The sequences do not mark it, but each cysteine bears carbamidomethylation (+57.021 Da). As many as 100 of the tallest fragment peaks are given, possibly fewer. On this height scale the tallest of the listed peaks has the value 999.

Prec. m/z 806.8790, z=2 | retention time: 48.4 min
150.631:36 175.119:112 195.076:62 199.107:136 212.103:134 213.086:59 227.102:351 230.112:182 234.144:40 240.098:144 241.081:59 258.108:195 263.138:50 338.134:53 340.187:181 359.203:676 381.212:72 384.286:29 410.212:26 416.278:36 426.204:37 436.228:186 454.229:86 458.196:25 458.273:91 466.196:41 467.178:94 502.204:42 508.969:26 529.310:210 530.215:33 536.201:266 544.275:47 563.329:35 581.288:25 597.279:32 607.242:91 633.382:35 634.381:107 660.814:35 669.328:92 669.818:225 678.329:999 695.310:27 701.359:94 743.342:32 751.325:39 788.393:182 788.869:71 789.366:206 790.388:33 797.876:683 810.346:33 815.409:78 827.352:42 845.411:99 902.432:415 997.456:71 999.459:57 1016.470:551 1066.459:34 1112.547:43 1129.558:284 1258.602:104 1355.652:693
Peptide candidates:
- QEPELNGGSGDAVPSR	confident, 99%
Modifications: none; Molecular formula: C65H105N21O27; Calculated monoisotopic mass: 1611.7489 Da; Precursor error: -3.4 ppm; Matched intensity: 77%; Backbone bonds with an ion: 12 of 15; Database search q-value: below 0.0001; Protein match: Nuclear autoantigenic sperm protein (Nasp, A0A8C2QDE0); Location: 719-734; Protein's organism: Cricetulus griseus; Residues the ladder does not order: Q1-E2, G10-D11, P14-S15
Labelled peaks:
175.119 y1
199.107 int(EP-CO)
227.102 int(EP)
230.112 a2
240.098 b2-H2O
241.081 b2-NH3
258.108 b2
338.134 b3-NH3
340.187 int(PEL)
359.203 y3
454.229 int(PELN)
458.273 y4
466.196 b4-H2O
467.178 b4-NH3
529.310 y5
597.279 b5
669.328 y14-H2O++
669.818 y14-NH3++
678.329 y14++
701.359 y7
751.325 b7-NH3
788.393 y8
797.876 p-H2O++
845.411 y9
902.432 y10
999.459 y11-NH3
1016.470 y11
1112.547 y12-NH3
1129.558 y12
1258.602 y13
1355.652 y14

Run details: The origin of the sample is Cricetulus griseus. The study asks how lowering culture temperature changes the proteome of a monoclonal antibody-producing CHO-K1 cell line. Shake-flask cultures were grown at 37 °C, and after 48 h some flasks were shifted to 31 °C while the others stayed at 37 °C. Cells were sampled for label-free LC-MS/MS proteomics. Sample details: strain: CHO-K1 (monoclonal antibody producing); material: cells; medium: SFM-II; treatment: 37 °C (no shift). Digestion was done with trypsin. Setup: Orbitrap Eclipse, HCD.